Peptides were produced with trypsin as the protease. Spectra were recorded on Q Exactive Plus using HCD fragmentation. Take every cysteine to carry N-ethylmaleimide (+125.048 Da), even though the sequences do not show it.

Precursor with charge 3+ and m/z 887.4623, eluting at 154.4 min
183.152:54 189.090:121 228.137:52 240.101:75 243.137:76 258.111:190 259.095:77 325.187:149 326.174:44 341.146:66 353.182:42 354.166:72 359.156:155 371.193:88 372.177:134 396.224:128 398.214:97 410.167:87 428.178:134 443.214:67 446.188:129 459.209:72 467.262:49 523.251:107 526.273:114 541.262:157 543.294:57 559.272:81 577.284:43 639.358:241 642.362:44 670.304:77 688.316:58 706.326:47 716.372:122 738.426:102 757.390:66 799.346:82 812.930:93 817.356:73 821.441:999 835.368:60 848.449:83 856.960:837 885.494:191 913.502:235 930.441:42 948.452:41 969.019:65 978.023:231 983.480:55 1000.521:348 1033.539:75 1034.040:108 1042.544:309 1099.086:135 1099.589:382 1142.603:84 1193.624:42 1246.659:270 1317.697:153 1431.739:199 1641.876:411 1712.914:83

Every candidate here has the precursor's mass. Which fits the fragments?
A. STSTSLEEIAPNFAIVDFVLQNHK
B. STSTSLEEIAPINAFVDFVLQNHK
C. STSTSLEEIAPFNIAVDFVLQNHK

B = STSTSLEEIAPINAFVDFVLQNHK. b and y ions matched to peaks: 22 for A, 25 for B and 22 for C.

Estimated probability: 99%
Explained peaks:
189.090: b2
258.111: b3-H2O
325.187: int(PIN)
354.166: int(LEE-H2O)
359.156: b4-H2O
372.177: int(LEE)
396.224: int(APIN)
398.214: y3
443.214: int(EEIA)
446.188: b5-H2O
459.209: int(SLEE)
526.273: y4
543.294: int(PINAF)
559.272: b6-H2O
577.284: b6
639.358: y5
642.362: int(PINAFV)
688.316: b7-H2O
706.326: b7
716.372: y12 2+
738.426: y6
812.930: y14-NH3 2+
817.356: b8-H2O
821.441: y14 2+
835.368: b8
848.449: y15-NH3 2+
856.960: y15 2+
885.494: y7
913.502: y16 2+
930.441: b9-H2O
948.452: b9
969.019: y17-H2O 2+
978.023: y17 2+
1000.521: y8
1033.539: y18-H2O 2+
1034.040: y18-NH3 2+
1042.544: y18 2+
1099.086: y19 2+
1099.589: y9
1142.603: y20 2+
1246.659: y10
1317.697: y11
1431.739: y12
1641.876: y14
1712.914: y15